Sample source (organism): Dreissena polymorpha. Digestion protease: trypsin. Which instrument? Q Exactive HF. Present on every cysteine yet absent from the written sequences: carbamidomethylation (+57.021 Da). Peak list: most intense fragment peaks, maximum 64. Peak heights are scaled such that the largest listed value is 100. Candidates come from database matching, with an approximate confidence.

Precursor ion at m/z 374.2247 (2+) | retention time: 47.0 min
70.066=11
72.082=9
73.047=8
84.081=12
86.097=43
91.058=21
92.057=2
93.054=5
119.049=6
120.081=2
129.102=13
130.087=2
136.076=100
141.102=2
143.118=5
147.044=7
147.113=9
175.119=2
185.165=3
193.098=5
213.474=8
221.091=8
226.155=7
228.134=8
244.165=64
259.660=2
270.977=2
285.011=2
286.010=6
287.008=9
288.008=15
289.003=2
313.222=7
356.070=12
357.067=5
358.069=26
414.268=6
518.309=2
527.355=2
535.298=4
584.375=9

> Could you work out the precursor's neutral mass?
In daltons, 746.435, from (m/z − 1.00728) × 2.

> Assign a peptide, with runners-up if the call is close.
YGLGIPK (secure, 99%)

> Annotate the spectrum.
70.066 immonium P, 84.081 immonium K-17, 86.097 immonium L/I, 129.102 y1-18, 130.087 y1-17, 136.076 immonium Y, 147.113 y1, 193.098 a2, 221.091 b2, 226.155 y2-18, 228.134 internal GLG, 244.165 y2, 414.268 y4, 527.355 y5, 584.375 y6

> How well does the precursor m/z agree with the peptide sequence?
The calculated m/z comes out at 374.2236, for an error of +2.9 ppm.

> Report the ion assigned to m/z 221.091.
m/z 221.091 is due to b2, that is, the first 2 residues (YG), charge 1+.

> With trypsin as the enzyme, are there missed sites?
Missed cleavages: none.